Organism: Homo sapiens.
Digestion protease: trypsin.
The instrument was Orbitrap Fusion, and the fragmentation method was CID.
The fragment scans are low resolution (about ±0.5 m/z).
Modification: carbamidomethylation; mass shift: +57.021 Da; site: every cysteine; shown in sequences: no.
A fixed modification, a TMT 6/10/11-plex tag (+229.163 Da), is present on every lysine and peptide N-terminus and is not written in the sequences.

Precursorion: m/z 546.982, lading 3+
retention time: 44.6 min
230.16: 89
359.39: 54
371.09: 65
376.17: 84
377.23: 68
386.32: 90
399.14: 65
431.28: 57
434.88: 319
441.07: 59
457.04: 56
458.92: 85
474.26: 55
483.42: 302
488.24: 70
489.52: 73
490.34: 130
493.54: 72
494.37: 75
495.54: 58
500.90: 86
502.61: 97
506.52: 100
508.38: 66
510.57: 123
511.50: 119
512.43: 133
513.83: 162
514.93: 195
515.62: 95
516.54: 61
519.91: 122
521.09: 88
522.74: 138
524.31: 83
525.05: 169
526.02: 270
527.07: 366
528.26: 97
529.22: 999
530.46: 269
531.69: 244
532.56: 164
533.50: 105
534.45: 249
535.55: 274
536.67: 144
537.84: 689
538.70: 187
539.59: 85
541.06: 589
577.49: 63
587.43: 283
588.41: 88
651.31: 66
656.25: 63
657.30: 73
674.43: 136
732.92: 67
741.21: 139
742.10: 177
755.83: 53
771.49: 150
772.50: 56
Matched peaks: 376.17 y1 +K, 490.34 y2 +N, 434.88 y6++ or b6++, 483.42 b7++ or y7++, 527.07 y8++ or b8++, 587.43 y3 or b3, 674.43 y4 or b4, 771.49 y5 or b5, 541.06 parent-H2O+++
ID: RNSSPPPSPNK (confidence 0.99)
Formula: C65[13C]8H121N19[15N]2O21
Calculated mass: 1637.9255 Da
Bond coverage: 2 of 10
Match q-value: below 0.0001
Source protein: Plasma membrane calcium-transporting ATPase 1 (ATP2B1, P20020)
Position in protein: 1175-1185
Taxon: Homo sapiens
Precursor neutral mass: 1637.924 Da
Stretches of unproven order: R1-P9